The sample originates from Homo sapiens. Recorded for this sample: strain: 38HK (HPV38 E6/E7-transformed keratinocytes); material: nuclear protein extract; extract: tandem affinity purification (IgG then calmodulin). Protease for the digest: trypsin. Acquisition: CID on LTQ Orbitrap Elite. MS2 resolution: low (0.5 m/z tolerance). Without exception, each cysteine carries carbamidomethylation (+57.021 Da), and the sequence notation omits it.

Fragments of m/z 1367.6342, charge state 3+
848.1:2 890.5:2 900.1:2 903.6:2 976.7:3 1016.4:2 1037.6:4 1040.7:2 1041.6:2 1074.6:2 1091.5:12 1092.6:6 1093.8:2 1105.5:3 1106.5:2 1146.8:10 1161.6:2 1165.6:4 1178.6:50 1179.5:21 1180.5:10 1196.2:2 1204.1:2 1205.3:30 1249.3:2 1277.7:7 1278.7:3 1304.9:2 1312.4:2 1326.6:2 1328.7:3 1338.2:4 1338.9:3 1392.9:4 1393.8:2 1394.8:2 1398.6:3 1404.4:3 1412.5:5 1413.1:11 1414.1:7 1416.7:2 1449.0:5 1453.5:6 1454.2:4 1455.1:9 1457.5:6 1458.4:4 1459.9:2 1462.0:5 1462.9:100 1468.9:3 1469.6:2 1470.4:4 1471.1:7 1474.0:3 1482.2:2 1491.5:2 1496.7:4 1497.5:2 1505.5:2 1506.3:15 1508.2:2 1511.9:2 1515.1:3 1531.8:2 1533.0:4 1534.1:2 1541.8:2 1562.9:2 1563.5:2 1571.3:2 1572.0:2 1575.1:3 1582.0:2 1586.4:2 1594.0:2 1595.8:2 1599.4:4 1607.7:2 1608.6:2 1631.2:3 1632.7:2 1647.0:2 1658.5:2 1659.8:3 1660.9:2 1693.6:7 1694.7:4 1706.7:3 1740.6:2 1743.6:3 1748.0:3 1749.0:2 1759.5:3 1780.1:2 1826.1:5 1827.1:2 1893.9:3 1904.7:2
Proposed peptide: YLPVGCVTFQNISSNVLEESAVSDDVVSPDEEGICSGK (confidence 90%)
Chemical formula: C174H274N44O66S2
Theoretical neutral mass: 4099.8878 Da
Mass error: -1.7 ppm
Share of listed intensity explained: 27%
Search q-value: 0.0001
Precursor neutral mass: 4099.881 Da
Fragment ions:
mz,ion
1178.6,y11+
1179.5,y11+ 13C
1091.5,y10+
1413.1,b26++
1693.6,y16+
1277.7,y12+
1092.6,y10+ 13C
1694.7,y16+ 13C
1037.6,b9+
1165.6,b10+
1533.0,y29++
1278.7,y12+ 13C
1468.9,y28++
1780.1,b16+
890.5,b8+
1040.7,y20++